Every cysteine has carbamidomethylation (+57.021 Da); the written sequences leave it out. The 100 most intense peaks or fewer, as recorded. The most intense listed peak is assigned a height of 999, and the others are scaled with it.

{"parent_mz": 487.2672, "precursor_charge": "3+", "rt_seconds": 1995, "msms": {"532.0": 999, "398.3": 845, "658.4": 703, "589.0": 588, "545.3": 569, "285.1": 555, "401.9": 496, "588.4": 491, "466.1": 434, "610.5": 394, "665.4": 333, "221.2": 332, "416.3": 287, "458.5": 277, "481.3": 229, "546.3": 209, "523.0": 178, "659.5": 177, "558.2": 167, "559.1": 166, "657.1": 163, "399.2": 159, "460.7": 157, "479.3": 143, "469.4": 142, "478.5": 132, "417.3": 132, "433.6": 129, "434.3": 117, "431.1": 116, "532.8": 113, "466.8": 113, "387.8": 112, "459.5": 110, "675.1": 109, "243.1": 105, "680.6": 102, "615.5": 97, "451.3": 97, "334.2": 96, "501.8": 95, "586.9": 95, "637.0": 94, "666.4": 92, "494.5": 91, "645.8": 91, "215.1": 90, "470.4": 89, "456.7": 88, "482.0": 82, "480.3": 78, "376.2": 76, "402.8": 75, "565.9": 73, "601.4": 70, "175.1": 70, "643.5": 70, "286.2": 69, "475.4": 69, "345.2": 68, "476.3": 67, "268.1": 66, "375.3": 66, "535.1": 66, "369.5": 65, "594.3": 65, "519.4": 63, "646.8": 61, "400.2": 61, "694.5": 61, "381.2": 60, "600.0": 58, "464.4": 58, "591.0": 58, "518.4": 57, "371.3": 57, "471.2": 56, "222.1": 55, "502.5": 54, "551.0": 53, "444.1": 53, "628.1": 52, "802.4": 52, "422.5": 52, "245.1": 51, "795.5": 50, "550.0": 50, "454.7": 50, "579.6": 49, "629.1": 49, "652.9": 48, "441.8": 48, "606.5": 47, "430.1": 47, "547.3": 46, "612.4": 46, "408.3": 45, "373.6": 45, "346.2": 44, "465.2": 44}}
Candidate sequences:
1) M(+15.99)HLPVAHLEAGLR [confident, 99%]
Monoisotopic mass: 1458.7766 Da
Precursor error: +2.2 ppm
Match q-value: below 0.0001
Neutral mass: 1458.780 Da
Peak assignments:
532.0: y10^2
398.3: b3 or y7^2
658.4: y6
545.3: y5
285.1: b2
401.9: b7^2
588.4: y11^2
665.4: b6
416.3: y4
458.5: b8^2
481.3: precursor-18^3
546.3: y5 M+1
523.0: b9^2 or y10-18^2
659.5: y6 M+1
558.2: b10^2
657.1: y12^2
586.9: b11^2
666.4: b6 M+1
175.1: y1
345.2: y3
594.3: b5
802.4: b7
795.5: y7

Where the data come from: The sample analysed here came from Cutibacterium granulosum DSM 20700. Peptides were produced with trypsin as the protease. MS2 spectra: CID, acquired on Orbitrap Fusion Lumos. Fragment m/z values are accurate only to about 0.5.